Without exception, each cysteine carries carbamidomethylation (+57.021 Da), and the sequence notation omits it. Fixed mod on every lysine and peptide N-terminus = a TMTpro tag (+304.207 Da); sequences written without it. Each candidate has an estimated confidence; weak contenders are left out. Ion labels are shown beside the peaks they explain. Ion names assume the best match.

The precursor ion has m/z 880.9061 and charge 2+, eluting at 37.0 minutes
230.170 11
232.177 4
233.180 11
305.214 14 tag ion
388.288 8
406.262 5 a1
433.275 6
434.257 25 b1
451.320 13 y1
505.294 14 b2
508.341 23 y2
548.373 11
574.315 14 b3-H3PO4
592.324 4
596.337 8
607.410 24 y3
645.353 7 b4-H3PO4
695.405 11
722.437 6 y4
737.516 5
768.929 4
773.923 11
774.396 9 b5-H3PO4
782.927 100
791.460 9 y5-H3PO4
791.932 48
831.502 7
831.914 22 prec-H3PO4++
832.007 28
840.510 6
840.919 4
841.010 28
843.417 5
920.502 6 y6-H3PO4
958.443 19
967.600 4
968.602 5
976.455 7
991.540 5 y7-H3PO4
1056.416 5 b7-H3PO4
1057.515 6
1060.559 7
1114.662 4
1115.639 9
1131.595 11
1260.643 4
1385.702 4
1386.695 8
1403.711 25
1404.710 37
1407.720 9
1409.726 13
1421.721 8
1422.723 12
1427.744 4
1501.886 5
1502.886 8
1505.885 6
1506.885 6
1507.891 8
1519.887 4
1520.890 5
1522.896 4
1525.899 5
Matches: {"EAS[+79.9663]AES[+79.9663]DVGK": "99%"}
PTMs: phosphorylation on S3 and phosphorylation on S6
Molecular formula: C55[13C]14H117N13[15N]4O31P2
Bonds covered: 6 of 9
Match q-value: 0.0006
Protein: Protein ITPRID2 (ITPRID2, P28290)
Location: 639-648
Organism: Homo sapiens
Precursor neutral mass: 1759.798 Da
Order not fixed by the main ion series: S3-S6

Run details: The sample was obtained from Homo sapiens. Sample details: strain: HEC-50B; material: cells; time: 12 days culture; extract: phosphopeptides (Fe-NTA enrichment); mixed conditions: wild type and MAPK14 knockout, 2D monolayer and 3D spheroid; fraction: 3. Protease for the digest: trypsin. Mass spectrometer: Orbitrap Exploris 480. Fragmentation method: HCD.